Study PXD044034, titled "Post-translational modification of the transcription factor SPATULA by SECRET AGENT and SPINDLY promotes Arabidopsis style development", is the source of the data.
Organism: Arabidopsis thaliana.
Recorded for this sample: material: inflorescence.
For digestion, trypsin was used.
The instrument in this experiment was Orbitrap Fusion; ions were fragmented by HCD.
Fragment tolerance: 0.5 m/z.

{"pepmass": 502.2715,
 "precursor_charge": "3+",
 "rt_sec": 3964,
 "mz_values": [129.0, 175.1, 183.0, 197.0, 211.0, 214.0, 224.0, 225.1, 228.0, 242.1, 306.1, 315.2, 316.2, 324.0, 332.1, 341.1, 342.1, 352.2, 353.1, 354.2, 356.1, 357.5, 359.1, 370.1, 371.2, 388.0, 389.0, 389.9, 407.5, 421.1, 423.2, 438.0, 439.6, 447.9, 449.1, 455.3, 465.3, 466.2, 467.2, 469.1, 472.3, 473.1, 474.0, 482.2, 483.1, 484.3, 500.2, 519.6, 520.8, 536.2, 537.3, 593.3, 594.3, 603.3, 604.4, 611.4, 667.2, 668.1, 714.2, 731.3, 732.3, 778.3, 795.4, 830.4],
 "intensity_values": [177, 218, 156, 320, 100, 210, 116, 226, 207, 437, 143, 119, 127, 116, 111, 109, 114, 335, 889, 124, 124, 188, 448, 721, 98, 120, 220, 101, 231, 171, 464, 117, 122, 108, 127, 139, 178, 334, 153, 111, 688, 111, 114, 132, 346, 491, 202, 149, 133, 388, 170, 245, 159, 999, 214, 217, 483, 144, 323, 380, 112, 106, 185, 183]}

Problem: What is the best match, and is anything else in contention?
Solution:
  QLQLQVQMLTM(ox)R, 95%

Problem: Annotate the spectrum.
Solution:
mz,ion
175.1,y1
214.0,a2
224.0,b2-H2O
225.1,b2-NH3
242.1,b2
342.1,a3
352.2,b3-H2O
370.1,b3
371.2,b3 isotope
423.2,y3
447.9,y7++
465.3,b4-H2O
483.1,b4
536.2,y4
537.3,y4 isotope
593.3,b5-H2O
611.4,b5
667.2,y5
668.1,y5 isotope
795.4,y6

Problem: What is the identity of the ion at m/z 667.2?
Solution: The signal at m/z 667.2 is annotated y5: the last 5 residues (MLTMR), charge 1+.

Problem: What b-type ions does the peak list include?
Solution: b2, b3, b4 and b5.

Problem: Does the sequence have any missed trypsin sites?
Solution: Missed sites: 0.